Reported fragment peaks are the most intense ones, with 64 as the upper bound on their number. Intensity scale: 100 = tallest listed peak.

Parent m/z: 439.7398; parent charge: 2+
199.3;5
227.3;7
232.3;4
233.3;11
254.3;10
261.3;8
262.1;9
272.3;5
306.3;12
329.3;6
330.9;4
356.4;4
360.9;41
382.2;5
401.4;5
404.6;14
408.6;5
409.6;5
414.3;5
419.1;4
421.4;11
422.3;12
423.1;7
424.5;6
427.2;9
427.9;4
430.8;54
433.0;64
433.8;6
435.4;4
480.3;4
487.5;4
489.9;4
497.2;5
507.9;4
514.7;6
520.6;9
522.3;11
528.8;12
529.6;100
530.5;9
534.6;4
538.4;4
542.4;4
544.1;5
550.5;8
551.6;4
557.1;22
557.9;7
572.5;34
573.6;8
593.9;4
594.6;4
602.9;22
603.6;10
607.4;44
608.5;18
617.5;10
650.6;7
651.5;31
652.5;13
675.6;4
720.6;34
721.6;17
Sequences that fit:
- ASLGDFLR [98%]
PTMs: none; Chemical formula: C39H63N11O12; Precursor mass error: -0.8 ppm; Bonds covered: 5 of 7; Residues whose order the peaks leave open: F6-R8
Annotation: 430.8 = p-H2O++; 607.4 = y5; 360.9 = y6++; 720.6 = y6; 608.5 = y5 isotope; 721.6 = y6 isotope; 404.6 = y7++; 254.3 = b3-H2O; 329.3 = b4; 272.3 = b3; 435.4 = y3

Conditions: The sample derives from Selaginella moellendorffii. The sample: run type: fraction series; material: green tissue; extract: native protein extract, size exclusion chromatography; fraction: SEC fraction 23. The digest was prepared with trypsin. Measured on Orbitrap Fusion Lumos. Expect fragment mass errors of up to 0.5 m/z.